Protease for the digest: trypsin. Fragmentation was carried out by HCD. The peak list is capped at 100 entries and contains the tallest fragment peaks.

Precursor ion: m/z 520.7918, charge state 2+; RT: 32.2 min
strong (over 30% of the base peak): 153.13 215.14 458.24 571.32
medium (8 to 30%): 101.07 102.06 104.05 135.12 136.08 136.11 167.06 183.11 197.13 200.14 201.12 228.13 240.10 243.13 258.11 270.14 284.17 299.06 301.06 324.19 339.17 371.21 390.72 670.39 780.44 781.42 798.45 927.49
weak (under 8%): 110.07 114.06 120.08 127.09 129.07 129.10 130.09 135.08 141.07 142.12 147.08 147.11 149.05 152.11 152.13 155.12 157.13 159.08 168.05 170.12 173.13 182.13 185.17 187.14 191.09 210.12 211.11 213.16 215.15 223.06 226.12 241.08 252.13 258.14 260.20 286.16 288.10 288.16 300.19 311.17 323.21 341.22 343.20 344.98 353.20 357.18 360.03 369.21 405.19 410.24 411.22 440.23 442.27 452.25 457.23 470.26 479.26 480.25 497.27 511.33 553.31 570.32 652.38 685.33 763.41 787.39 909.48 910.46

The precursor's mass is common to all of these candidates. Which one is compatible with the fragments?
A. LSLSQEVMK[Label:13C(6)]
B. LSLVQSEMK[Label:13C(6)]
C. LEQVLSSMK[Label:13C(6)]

Option C, LEQVLSSMK[Label:13C(6)].

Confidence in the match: high
Fragment annotation: 101.07 [imm. Q], 102.06 [imm. E], 104.05 [imm. M], 135.12 [y1-H2O], 136.11 [y1-NH3], 153.13 [y1], 173.13 [int(LS-CO)], 183.11 [int(LS-H2O)], 185.17 [int(VL-CO)], 200.14 [int(QV-CO)], 201.12 [int(LS)], 213.16 [int(VL)], 215.14 [a2], 228.13 [int(QV)], 240.10 [int(EQ-H2O)], 243.13 [b2], 258.11 [int(EQ)], 270.14 [int(LSS-H2O)], 284.17 [y2], 286.16 [y5^2], 288.16 [int(LSS)], 300.19 [int(VLS)], 339.17 [int(EQV-H2O)], 341.22 [int(QVL)], 343.20 [a3], 353.20 [y3-H2O], 357.18 [int(EQV)], 371.21 [y3], 390.72 [y7-H2O^2], 440.23 [y4-H2O], 442.27 [a4], 452.25 [b4-H2O], 458.24 [y4], 470.26 [b4], 553.31 [y5-H2O], 571.32 [y5], 652.38 [y6-H2O], 780.44 [y7-H2O], 781.42 [y7-NH3], 798.45 [y7], 909.48 [y8-H2O], 910.46 [y8-NH3], 927.49 [y8]